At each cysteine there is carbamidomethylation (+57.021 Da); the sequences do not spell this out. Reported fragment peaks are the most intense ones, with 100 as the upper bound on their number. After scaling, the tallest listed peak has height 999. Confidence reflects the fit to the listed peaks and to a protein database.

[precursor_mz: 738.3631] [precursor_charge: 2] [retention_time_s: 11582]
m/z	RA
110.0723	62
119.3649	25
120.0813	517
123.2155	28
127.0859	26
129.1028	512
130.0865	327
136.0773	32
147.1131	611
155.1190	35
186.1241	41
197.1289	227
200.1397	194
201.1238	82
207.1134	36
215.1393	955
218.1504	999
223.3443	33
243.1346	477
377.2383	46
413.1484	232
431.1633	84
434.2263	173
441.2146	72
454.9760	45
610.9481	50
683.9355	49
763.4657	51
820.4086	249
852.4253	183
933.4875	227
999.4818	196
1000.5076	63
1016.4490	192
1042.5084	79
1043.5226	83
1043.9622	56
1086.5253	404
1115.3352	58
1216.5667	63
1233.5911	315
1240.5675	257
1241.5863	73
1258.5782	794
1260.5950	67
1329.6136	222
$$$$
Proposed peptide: ELFSFFRDTDAK
Confidence in the match: near certain
Chemical formula: C68H98N16O21
Calculated monoisotopic mass: 1474.7092 Da
Error: +1.6 ppm
Intensity explained: 75%
Backbone bonds with an ion: 6 of 11
Order not shown by the fragments: E1-L2, S4-F5, F6-D8, T9-D10
Identified fragments: 120.0813: imm. F; 129.1028: y1-H2O; 130.0865: y1-NH3; 147.1131: y1; 200.1397: y2-H2O; 201.1238: y2-NH3; 215.1393: a2; 218.1504: y2; 243.1346: b2; 434.2263: y4; 852.4253: y7; 1042.5084: b8; 1086.5253: y9; 1216.5667: y10-NH3; 1233.5911: y10; 1240.5675: b10-H2O; 1258.5782: b10; 1329.6136: b11

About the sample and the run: Organism(s): Homo sapiens. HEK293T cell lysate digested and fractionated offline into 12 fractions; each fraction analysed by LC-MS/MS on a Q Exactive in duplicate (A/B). Proteins were digested with trypsin. Note that fragmentation was by HCD.